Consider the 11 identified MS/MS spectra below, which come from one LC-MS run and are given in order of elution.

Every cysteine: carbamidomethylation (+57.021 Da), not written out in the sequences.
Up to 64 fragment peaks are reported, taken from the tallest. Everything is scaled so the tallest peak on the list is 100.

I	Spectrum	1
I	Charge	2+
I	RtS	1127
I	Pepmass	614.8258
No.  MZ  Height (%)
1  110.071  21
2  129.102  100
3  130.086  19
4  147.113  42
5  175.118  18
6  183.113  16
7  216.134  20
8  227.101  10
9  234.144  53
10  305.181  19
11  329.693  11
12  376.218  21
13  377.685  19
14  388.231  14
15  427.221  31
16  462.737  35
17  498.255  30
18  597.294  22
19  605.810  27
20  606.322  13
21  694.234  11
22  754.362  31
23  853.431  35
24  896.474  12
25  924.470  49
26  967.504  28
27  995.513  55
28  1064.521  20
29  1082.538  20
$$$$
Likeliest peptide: HRISMEVAASK, 99%
Mods: none | Precursor error: -1.9 ppm
Peak annotations:
y1 147.113
y2 234.144
y3 305.181
y4 376.218
b6 754.362
b6^2+ 377.685
b7 853.431
b7^2+ 427.221
b8 924.470
b8^2+ 462.737
b9 995.513
b9^2+ 498.255
b10 1082.538
y1-H2O 129.102
y1-NH3 130.086
y2-H2O 216.134
b10-H2O 1064.521
a8 896.474
immonium H 110.071

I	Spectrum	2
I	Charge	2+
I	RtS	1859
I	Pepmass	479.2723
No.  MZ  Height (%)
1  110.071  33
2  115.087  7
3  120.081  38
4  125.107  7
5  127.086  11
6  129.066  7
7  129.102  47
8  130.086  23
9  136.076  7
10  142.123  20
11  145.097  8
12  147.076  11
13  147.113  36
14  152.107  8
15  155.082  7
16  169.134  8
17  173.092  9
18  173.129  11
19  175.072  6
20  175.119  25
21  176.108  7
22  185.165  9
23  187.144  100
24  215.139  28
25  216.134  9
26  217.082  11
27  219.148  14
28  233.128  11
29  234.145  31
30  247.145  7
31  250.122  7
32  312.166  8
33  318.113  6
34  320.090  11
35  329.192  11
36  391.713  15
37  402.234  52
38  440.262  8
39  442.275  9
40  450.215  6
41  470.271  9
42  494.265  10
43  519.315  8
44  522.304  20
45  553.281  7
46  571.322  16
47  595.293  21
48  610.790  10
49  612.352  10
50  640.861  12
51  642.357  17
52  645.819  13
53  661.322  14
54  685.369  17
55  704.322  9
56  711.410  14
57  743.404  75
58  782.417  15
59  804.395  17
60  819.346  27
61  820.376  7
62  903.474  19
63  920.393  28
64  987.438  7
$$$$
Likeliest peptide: TITAEIPGR, 99%
Mods: none | Precursor error: +1.0 ppm
Peak annotations:
y1 175.119
y3 329.192
y4 442.275
y5 571.322
y6 642.357
y7 743.404
b2 215.139
y3-NH3 312.166
a2 187.144
parent-H2O^2+ 470.271

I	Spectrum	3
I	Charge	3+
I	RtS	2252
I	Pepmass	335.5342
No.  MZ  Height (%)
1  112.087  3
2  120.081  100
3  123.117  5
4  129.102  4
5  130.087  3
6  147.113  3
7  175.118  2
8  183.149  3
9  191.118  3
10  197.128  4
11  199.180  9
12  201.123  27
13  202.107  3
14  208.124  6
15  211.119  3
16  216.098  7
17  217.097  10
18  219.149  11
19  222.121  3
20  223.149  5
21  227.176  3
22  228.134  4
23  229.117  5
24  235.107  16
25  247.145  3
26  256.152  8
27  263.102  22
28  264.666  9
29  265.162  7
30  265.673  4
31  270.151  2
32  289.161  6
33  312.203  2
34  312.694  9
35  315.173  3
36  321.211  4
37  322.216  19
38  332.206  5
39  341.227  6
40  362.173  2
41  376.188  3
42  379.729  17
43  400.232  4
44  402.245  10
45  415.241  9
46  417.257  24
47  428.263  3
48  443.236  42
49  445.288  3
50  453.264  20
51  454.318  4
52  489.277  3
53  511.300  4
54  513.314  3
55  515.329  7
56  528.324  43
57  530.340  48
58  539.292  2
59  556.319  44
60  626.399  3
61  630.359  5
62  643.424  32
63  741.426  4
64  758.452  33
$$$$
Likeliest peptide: VFDLLNRK, 99%
Mods: none | Precursor error: -0.7 ppm
Peak annotations:
y1 147.113
y3 417.257
y4 530.340
y4^2+ 265.673
y5 643.424
y5^2+ 322.216
y6 758.452
y6^2+ 379.729
y7^2+ 453.264
b2 247.145
b3 362.173
y1-H2O 129.102
y1-NH3 130.087
y3-NH3 400.232
y4-NH3 513.314
y5-NH3 626.399
y6-NH3 741.426
a2 219.149
internal LL-CO 199.180
internal DL-CO 201.123
internal LL 227.176
internal LN 228.134
internal DL 229.117
internal FD-CO 235.107
internal FD 263.102
internal FDL 376.188
immonium R-NH3 112.087
immonium F 120.081

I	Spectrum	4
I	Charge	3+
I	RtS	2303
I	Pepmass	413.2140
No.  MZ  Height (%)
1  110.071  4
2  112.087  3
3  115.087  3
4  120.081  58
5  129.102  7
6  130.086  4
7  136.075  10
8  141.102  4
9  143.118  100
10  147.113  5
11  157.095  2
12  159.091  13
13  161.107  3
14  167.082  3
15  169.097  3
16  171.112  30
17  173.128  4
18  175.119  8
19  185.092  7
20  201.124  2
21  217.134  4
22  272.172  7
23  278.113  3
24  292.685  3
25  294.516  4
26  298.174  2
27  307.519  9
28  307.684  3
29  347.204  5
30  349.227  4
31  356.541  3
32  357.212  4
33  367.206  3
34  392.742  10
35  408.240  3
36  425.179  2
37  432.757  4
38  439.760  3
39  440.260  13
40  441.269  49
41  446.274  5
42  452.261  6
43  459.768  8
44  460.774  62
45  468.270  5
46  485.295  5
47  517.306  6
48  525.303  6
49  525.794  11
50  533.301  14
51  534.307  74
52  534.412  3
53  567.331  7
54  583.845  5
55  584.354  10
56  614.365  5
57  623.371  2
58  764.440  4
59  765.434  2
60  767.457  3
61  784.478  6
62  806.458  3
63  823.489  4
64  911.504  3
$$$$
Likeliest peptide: YNFQAPAVTAR, 98%
Mods: none | Precursor error: -4.0 ppm
Peak annotations:
y1 175.119
y3 347.204
y4 446.274
y5 517.306
y6 614.365
y6^2+ 307.684
b2 278.113
b3 425.179
immonium R-NH3 112.087
immonium F 120.081
immonium Y 136.075

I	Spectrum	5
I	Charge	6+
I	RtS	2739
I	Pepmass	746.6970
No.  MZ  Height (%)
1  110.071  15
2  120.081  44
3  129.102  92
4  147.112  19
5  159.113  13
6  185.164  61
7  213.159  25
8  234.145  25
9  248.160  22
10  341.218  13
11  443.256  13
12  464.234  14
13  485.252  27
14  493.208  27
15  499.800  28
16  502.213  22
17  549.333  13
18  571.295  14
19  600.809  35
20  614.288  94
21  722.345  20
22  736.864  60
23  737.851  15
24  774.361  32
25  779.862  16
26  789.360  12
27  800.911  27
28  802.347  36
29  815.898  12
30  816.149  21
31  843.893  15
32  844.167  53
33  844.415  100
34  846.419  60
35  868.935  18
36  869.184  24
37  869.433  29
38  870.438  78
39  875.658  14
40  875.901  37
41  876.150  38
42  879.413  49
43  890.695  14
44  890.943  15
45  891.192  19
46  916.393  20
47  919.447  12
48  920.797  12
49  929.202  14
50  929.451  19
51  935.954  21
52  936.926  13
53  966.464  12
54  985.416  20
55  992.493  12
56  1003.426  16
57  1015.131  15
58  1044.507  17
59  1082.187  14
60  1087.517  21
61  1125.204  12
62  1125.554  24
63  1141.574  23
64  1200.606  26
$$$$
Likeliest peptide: NRDVEMGNSVIEENEMKKPYQLIAQDNEPEKPVADSETK, 99%
Mods: none | Precursor error: +2.6 ppm
Peak annotations:
y1 147.112
y2 248.160
y4 464.234
y8 846.419
y11 1200.606
y11^2+ 600.809
y13^2+ 722.345
y14^2+ 779.862
y15^2+ 843.893
y16^2+ 879.413
y17^2+ 935.954
y18^2+ 992.493
y27^3+ 1044.507
y28^3+ 1087.517
y29^3+ 1125.204
b4 485.252
b5 614.288
b7 802.347
b8 916.393
b9 1003.426
b9^2+ 502.213
y1-H2O 129.102
b9-H2O 985.416
b9-H2O^2+ 493.208

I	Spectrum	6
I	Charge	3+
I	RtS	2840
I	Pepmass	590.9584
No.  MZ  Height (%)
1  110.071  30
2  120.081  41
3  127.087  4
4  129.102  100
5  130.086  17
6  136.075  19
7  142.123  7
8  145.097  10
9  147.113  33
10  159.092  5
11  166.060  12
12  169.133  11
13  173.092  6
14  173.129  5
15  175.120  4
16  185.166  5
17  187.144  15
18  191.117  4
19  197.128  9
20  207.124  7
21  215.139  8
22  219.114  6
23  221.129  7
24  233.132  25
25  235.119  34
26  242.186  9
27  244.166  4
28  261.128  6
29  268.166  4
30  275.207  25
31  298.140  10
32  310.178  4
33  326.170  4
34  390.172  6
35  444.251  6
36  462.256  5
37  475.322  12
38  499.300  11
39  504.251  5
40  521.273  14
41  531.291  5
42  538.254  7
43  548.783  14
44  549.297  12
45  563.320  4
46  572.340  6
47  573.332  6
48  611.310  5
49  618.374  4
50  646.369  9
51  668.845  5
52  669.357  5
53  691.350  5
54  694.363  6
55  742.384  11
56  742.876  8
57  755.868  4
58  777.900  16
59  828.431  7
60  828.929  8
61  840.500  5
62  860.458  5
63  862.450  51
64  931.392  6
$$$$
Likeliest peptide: M[Oxidation]LEGLDPHPMLPNYK, 99%
Mods: oxidation on M1 | Precursor error: +3.0 ppm
Peak annotations:
y1 147.113
y2 310.178
y4 521.273
y7 862.450
y9^2+ 548.783
y12^2+ 691.350
y13^2+ 755.868
b2 261.128
b3 390.172
y1-H2O 129.102
y1-NH3 130.086
y4-NH3 504.251
b2-CH4SO 197.128
b3-CH4SO 326.170
a2 233.132
immonium H 110.071
immonium Y 136.075

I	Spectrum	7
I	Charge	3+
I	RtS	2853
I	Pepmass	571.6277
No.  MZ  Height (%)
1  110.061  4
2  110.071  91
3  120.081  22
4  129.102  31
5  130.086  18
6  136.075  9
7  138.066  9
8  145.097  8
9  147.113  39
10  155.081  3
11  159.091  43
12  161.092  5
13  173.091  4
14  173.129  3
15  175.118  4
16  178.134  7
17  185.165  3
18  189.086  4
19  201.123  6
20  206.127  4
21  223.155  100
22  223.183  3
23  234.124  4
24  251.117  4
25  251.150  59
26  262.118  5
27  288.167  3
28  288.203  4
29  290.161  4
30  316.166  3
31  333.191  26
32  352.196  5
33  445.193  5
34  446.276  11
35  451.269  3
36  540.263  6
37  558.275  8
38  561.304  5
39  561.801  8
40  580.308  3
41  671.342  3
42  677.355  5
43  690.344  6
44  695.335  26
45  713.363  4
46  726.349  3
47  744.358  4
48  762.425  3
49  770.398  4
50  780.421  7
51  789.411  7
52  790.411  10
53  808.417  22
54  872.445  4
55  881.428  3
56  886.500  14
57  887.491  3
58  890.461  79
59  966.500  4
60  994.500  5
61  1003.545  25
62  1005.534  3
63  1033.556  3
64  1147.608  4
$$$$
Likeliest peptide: TSVMFNFPDQATVKK, 90%
Mods: none | Precursor error: +0.5 ppm
Peak annotations:
y1 147.113
y8 886.500
y9 1033.556
y10 1147.608
y12^2+ 713.363
b2 189.086
y1-H2O 129.102
y1-NH3 130.086
a2 161.092
immonium F 120.081
Another precursor seems to contribute: HITVEDLWK/2 at m/z 570.80, with b2 251.150, y2 333.191, b3 352.196, y3 446.276, b4 451.269, y4 561.304, b5 580.308, y5 690.344, b6 695.335, y6 789.411, b7 808.417, y7 890.461, b8 994.500, y8 1003.545

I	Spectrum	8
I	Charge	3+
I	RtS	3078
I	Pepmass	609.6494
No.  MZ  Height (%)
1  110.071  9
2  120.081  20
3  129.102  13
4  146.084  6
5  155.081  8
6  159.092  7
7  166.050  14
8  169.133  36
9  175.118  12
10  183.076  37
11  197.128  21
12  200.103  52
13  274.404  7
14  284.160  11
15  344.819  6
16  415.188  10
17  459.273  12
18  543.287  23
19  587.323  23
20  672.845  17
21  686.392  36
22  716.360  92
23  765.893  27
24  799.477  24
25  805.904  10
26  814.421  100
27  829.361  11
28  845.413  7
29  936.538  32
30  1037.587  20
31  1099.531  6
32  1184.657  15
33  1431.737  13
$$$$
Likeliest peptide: AQPVSCFTHLVQANVR, 99%
Mods: only the fixed ones | Precursor error: +0.3 ppm
Peak annotations:
y1 175.118
y4 459.273
y5 587.323
y6 686.392
y7 799.477
y8 936.538
y9 1037.587
y10 1184.657
y11^2+ 672.845
y12^2+ 716.360
y13^2+ 765.893
y14^2+ 814.421
y14^3+ 543.287
b2 200.103
y14-NH3^2+ 805.904
b2-NH3 183.076
internal PV-CO 169.133
internal PV 197.128
internal PVS 284.160
immonium H 110.071
immonium F 120.081

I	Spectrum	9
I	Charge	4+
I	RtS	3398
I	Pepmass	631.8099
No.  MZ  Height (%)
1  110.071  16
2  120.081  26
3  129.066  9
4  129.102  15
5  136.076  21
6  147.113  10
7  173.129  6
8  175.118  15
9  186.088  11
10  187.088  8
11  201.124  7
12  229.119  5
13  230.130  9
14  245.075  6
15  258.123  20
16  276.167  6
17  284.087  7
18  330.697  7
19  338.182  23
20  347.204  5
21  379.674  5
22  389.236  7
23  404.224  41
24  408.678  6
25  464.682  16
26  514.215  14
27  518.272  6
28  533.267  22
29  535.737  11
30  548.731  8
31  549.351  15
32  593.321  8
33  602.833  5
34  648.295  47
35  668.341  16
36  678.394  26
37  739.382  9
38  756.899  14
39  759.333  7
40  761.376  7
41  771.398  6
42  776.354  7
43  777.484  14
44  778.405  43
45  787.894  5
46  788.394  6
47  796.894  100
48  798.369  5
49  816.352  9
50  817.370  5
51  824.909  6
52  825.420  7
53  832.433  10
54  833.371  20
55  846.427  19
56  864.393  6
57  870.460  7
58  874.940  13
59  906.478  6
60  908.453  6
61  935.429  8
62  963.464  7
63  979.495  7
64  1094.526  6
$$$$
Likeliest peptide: AWLQDAHRLLSGEDVGQDEGATR, 99%
Mods: none | Precursor error: +0.1 ppm
Peak annotations:
y1 175.118
y2 276.167
y3 347.204
y4 404.224
y5 533.267
y6 648.295
y7 776.354
y8 833.371
b2 258.123
b10^2+ 602.833
b13^2+ 739.382
b14^2+ 796.894
b15^2+ 846.427
b16^2+ 874.940
y7-NH3 759.333
y7-H2O^2+ 379.674
y8-NH3 816.352
y8-NH3^2+ 408.678
b14-H2O^2+ 787.894
a2 230.130
internal GA 129.066
internal LS-CO 173.129
internal GQ 186.088
internal LS 201.124
internal ED 245.075
immonium H 110.071
b14-H2O^2+ 13C 788.394

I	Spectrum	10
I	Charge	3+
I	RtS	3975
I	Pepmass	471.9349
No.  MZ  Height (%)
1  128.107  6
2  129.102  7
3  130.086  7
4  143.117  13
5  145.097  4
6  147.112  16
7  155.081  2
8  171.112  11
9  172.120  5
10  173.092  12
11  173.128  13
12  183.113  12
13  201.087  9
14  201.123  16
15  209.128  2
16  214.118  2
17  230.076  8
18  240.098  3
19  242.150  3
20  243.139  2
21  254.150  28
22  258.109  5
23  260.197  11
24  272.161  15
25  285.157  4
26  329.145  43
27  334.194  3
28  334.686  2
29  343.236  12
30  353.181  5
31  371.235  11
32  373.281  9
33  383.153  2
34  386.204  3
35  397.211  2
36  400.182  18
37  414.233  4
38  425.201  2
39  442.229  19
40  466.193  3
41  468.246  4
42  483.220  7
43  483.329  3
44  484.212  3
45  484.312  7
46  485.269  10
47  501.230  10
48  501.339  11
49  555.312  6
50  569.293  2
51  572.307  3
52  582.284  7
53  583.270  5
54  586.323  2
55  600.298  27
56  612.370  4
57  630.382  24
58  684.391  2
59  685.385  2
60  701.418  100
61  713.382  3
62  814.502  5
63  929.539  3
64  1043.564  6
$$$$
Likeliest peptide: VTAVNDIAEQLLK, 99%
Mods: none | Precursor error: -3.3 ppm
Peak annotations:
y1 147.112
y2 260.197
y3 373.281
y4 501.339
y5 630.382
y6 701.418
y7 814.502
y8 929.539
y9 1043.564
b2 201.123
b3 272.161
b5 485.269
b6 600.298
b7 713.382
y1-H2O 129.102
y1-NH3 130.086
y4-H2O 483.329
y4-NH3 484.312
y5-H2O 612.370
y6-NH3 684.391
b2-H2O 183.113
b3-H2O 254.150
b5-NH3 468.246
b6-H2O 582.284
b6-NH3 583.270
a2 173.128
a6 572.307
a7 685.385
internal AV-CO 143.117
internal TA-CO 145.097
internal TA-H2O 155.081
internal AV 171.112
internal TA 173.092
internal AE 201.087
internal VN 214.118
internal ND 230.076
internal EQ-H2O 240.098
internal QL 242.150
internal EQ 258.109
internal AVN 285.157
internal VND 329.145
internal TAVN 386.204
internal AVND 400.182
internal VNDI 442.229

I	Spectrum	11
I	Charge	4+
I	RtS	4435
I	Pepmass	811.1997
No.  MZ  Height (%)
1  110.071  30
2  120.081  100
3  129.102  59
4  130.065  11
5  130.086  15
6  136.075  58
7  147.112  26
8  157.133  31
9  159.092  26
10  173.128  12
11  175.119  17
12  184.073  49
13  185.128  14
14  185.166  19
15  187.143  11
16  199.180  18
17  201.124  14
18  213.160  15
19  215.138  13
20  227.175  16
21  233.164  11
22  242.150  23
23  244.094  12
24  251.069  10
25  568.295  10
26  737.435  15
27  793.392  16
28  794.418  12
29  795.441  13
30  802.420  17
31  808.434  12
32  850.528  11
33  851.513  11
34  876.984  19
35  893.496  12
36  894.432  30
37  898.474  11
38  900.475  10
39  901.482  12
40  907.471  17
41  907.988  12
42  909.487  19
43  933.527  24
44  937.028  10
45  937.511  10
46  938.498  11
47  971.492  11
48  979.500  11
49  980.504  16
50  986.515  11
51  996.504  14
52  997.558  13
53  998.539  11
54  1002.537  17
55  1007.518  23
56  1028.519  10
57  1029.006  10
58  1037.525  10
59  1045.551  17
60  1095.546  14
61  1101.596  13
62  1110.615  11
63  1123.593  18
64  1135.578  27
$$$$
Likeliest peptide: TASHPITGEIQLQINYDLGNLIIHILQAR, 90%
Mods: none | Precursor error: +2.4 ppm
Peak annotations:
y1 175.119
y6 737.435
y7 850.528
y15^2+ 876.984
y16^2+ 933.527
y17^2+ 997.558
b9 894.432
b10 1007.518
b11 1135.578
b11^2+ 568.295
b15^2+ 802.420
immonium H 110.071
immonium Y 136.075

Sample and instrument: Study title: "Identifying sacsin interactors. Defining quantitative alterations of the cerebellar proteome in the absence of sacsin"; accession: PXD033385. Species listed for the study: Homo sapiens and Mus musculus. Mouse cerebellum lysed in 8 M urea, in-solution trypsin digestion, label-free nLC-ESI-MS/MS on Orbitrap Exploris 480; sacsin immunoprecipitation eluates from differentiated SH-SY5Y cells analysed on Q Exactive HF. Experimental condition: strain: C57BL/6; material: cerebellum; genotype: Sacs knockout; extract: whole tissue lysate (8 M urea); method: Orbitrap Exploris 480. For digestion, trypsin was used. Fragmentation | HCD.